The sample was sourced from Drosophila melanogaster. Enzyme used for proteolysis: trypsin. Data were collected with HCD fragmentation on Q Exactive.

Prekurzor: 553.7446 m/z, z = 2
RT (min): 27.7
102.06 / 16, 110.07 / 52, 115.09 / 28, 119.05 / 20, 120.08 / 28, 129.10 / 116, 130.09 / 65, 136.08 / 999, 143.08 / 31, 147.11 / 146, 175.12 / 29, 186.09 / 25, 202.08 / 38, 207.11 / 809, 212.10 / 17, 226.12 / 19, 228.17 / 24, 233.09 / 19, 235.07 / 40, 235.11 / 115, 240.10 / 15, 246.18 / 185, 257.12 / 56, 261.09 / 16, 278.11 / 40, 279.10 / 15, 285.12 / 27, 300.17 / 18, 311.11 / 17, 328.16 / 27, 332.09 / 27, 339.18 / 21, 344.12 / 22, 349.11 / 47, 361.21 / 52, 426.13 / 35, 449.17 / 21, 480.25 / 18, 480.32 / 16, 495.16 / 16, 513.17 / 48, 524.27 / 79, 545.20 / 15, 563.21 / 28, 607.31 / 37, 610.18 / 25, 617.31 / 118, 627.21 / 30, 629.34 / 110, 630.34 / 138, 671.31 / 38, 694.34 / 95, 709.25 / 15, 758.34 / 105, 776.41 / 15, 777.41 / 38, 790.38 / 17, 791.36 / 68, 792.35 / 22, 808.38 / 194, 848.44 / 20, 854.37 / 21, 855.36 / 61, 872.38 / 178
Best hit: AYNSM(+15.99)YDVK [0.99]
Modifications: oxidation on M5
Formula: C48H71N11O17S
Theoretical neutral mass: 1105.4750 Da
Precursor mass error: -0.3 ppm
Share of listed intensity explained: 74%
Bonds covered: 7 of 8
Source protein: Pre-mRNA-splicing factor Slu7 (Slu7, Q9VAQ7)
Position in protein: 541-549
Order not shown by the fragments: A1-Y2
Peak annotations: 136.08 = imm Y, 207.11 = a2, 808.38 = y7-CH4SO, 246.18 = y2, 872.38 = y7, 147.11 = y1, 129.10 = y1-H2O, 235.11 = b2, 758.34 = y6, 694.34 = y6-CH4SO, 524.27 = y4, 130.09 = y1-NH3, 855.36 = y7-NH3, 361.21 = y3, 513.17 = int SM(+15.99)YD, 349.11 = int NSM(+15.99), 235.07 = int SM(+15.99), 278.11 = int YN, 671.31 = y5, 202.08 = int NS, 607.31 = y5-CH4SO, 426.13 = int M(+15.99)YD, 228.17 = y2-H2O, 854.37 = y7-H2O, 311.11 = int M(+15.99)Y, 279.10 = int YD